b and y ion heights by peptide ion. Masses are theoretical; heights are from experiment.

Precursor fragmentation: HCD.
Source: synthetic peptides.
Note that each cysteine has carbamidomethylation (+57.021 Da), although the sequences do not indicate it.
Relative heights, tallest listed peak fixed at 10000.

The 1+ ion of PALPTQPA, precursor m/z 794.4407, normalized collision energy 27
169.097: 400 (b2+)
187.108: 600 (y2+)
282.181: 1100 (b3+)
315.166: 700 (y3+)
379.234: 800 (b4+)
480.282: 900 (b5+)
513.267: 9102 (y5+)
608.340: 10000 (b6+)
626.351: 1801 (y6+)

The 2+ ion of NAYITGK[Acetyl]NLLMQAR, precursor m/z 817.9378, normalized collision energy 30
175.119: 700 (y1+)
186.087: 1801 (b2+)
246.156: 700 (y2+)
349.151: 7500 (b3+)
374.215: 1200 (y3+)
462.235: 600 (b4+)
505.255: 2300 (y4+)
563.282: 300 (b5+)
587.324: 600 (y10++)
618.339: 1700 (y5+)
643.866: 100 (y11++)
725.398: 100 (y12++)
731.423: 800 (y6+)
790.409: 200 (b7+)
845.466: 2500 (y7+)
1015.572: 1000 (y8+)
1017.536: 400 (b9+)
1072.593: 5000 (y9+)
1130.620: 100 (b10+)
1173.641: 10000 (y10+)
1286.725: 3999 (y11+)
1449.788: 700 (y12+)

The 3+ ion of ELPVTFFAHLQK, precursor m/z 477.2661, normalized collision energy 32
147.113: 2317 (y1+)
243.134: 2683 (b2+)
263.161: 1098 (y4++)
275.171: 1708 (y2+)
298.679: 366 (y5++)
372.214: 1830 (y6++)
388.255: 3416 (y3+)
445.748: 3538 (y7++)
496.272: 7320 (y8++)
521.771: 610 (b9++)
525.314: 4515 (y4+)
545.806: 2561 (y9++)
594.332: 2927 (y10++)
596.352: 5366 (y5+)
743.420: 10000 (y6+)
890.488: 4878 (y7+)
991.536: 9637 (y8+)
1090.604: 1586 (y9+)

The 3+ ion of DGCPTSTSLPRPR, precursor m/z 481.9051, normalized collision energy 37
173.056: 1899 (b2+)
175.119: 3201 (y1+)
263.166: 300 (y4++)
272.172: 1200 (y2+)
319.708: 100 (y5++)
333.086: 1700 (b3+)
363.224: 400 (y6++)
413.748: 700 (y7++)
457.264: 2100 (y8++)
507.788: 3201 (y9++)
525.326: 1500 (y4+)
556.315: 10000 (y10++)
638.410: 300 (y5+)
725.442: 500 (y6+)
826.489: 400 (y7+)
913.521: 700 (y8+)
1014.569: 600 (y9+)

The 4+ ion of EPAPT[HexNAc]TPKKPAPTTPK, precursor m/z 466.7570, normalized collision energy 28
147.113: 700 (y1+)
227.103: 200 (b2+)
244.166: 5098 (y2+)
272.160: 3401 (y5++)
345.213: 900 (y3+)
356.205: 6802 (y7++)
389.236: 200 (y11+++)
420.253: 1200 (y8++)
446.261: 500 (y4+)
484.300: 200 (y9++)
522.963: 1500 (y13+++)
532.827: 4299 (y10++)
543.314: 10000 (y5+)
583.351: 2900 (y11++)
614.351: 1400 (y6+)
711.404: 8999 (y7+)
839.499: 700 (y8+)
1064.646: 700 (y10+)

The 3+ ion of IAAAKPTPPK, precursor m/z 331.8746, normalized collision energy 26
147.113: 1000 (y1+)
185.128: 1700 (b2+)
244.166: 3101 (y2+)
256.166: 200 (b3+)
270.163: 300 (y5++)
327.203: 300 (b4+)
334.211: 1200 (y6++)
341.218: 10000 (y3+)
369.729: 1000 (y7++)
405.248: 5498 (y8++)
424.255: 300 (b9++)
440.766: 8901 (y9++)
442.266: 500 (y4+)
539.319: 6401 (y5+)
667.414: 1801 (y6+)
738.451: 2800 (y7+)
809.488: 400 (y8+)

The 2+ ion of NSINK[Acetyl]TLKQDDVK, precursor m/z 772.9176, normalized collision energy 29
147.113: 4299 (y1+)
202.082: 3899 (b2+)
246.181: 10000 (y2+)
315.166: 3000 (b3+)
361.208: 1801 (y3+)
429.209: 1000 (b4+)
476.235: 1500 (y4+)
558.817: 900 (y9++)
599.315: 1899 (b5+)
604.294: 2800 (y5+)
615.838: 4800 (y10++)
650.331: 1600 (b11++)
672.380: 4099 (y11++)
700.362: 700 (b6+)
715.896: 3899 (y12++)
732.389: 3899 (y6+)
813.446: 300 (b7+)
845.473: 3201 (y7+)
941.541: 300 (b8+)
946.520: 5801 (y8+)
1069.600: 600 (b9+)
1116.626: 3101 (y9+)
1184.627: 1400 (b10+)
1230.669: 6699 (y10+)
1299.654: 6899 (b11+)
1343.753: 800 (y11+)
1398.722: 1200 (b12+)

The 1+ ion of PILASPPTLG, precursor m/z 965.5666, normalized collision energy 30
211.144: 700 (b2+)
324.228: 700 (b3+)
387.224: 700 (y4+)
395.265: 400 (b4+)
482.297: 600 (b5+)
484.277: 10000 (y5+)
571.309: 500 (y6+)
579.350: 400 (b6+)
777.451: 200 (b8+)
890.535: 200 (b9+)

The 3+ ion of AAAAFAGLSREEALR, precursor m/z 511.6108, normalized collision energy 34
143.081: 4299 (b2+)
175.119: 1801 (y1+)
214.119: 2800 (b3+)
285.156: 600 (b4+)
359.240: 700 (y3+)
430.733: 300 (y7++)
432.224: 200 (b5+)
487.275: 300 (y8++)
488.283: 400 (y4+)
515.786: 3301 (y9++)
551.304: 5400 (y10++)
617.325: 300 (y5+)
624.838: 8198 (y11++)
660.357: 6899 (y12++)
695.875: 10000 (y13++)
731.394: 1300 (y14++)

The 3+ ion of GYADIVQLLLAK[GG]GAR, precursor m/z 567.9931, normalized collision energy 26
175.119: 500 (y1+)
221.092: 5000 (b2+)
246.156: 400 (y2+)
273.161: 200 (y4++)
292.129: 1700 (b3+)
303.178: 2400 (y3+)
308.680: 600 (y5++)
365.222: 1700 (y6++)
407.156: 1000 (b4+)
421.764: 400 (y7++)
478.306: 500 (y8++)
520.240: 900 (b5+)
542.335: 1300 (y9++)
545.315: 2100 (y4+)
591.870: 3401 (y10++)
616.353: 4199 (y5+)
619.309: 300 (b6+)
648.411: 1300 (y11++)
705.925: 3999 (y12++)
729.437: 4299 (y6+)
741.444: 10000 (y13++)
747.367: 400 (b7+)
842.521: 2800 (y7+)
860.451: 700 (b8+)
955.605: 2100 (y8+)
973.535: 500 (b9+)
1083.663: 1400 (y9+)
1086.619: 100 (b10+)
1182.732: 300 (y10+)

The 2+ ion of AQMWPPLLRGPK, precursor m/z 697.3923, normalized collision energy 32
147.113: 400 (y1+)
200.103: 5400 (b2+)
301.187: 100 (y3+)
331.143: 3101 (b3+)
390.758: 300 (y7++)
439.285: 2500 (y8++)
457.288: 200 (y4+)
517.223: 700 (b4+)
532.324: 400 (y9++)
570.372: 200 (y5+)
683.456: 200 (y6+)
780.509: 1801 (y7+)
877.562: 10000 (y8+)
1063.641: 1200 (y9+)
1194.682: 1100 (y10+)